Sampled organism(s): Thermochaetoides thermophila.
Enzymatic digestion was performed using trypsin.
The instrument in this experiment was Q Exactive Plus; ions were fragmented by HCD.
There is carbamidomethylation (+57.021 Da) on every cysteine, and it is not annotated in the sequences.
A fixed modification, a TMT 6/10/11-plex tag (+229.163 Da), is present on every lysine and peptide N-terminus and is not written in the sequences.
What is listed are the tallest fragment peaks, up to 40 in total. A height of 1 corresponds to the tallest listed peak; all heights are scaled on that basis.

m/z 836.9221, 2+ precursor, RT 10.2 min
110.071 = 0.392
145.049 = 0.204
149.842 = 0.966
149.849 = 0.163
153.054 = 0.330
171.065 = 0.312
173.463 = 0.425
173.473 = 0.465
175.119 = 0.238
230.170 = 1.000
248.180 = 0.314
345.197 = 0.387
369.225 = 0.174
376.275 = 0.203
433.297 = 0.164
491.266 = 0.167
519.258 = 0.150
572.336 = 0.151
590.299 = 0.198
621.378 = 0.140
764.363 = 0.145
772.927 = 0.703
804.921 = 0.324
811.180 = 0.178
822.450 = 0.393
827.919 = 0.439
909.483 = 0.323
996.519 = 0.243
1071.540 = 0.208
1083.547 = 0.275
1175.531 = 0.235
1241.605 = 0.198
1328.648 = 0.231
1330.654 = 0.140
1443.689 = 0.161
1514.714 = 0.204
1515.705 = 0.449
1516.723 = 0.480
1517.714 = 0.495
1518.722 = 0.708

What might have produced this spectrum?
DSSASSSGGSTSGK
Confidence in the match: confident, 99%

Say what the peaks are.
- intact tag, 230.170
- b1, 345.197
- y1, 376.275
- y2, 433.297
- a3, 491.266
- b3, 519.258
- b4, 590.299
- y4, 621.378
- b6, 764.363
- y7, 822.450
- precursor-H2O 2+, 827.919
- y8, 909.483
- y9, 996.519
- y10, 1083.547
- y12, 1241.605
- y13, 1328.648

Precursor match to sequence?
The deviation from the calculated m/z of 836.9231 is -1.2 ppm.

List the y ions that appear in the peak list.
y1, y2, y4, y7, y8, y9, y10, y12 and y13.